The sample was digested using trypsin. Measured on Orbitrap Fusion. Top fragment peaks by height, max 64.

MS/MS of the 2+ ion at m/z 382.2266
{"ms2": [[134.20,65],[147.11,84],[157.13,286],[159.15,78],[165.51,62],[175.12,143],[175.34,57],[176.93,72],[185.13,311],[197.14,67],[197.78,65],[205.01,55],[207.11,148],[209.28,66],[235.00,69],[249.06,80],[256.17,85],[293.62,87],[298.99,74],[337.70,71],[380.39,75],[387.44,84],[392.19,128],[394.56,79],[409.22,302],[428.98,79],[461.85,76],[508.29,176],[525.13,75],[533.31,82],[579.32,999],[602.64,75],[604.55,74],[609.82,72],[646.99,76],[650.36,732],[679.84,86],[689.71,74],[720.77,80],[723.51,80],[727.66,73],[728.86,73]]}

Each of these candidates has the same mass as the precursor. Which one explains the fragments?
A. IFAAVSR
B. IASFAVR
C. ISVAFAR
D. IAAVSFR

Selected: D, IAAVSFR. In terms of matched b and y ions, the counts are 2 for A, 4 for B, 2 for C and 7 for D.

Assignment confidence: 0.98
Peak identities:
579.32: y5
650.36: y6
185.13: b2
409.22: y3
157.13: a2
508.29: y4
175.12: y1
392.19: y3-NH3
256.17: b3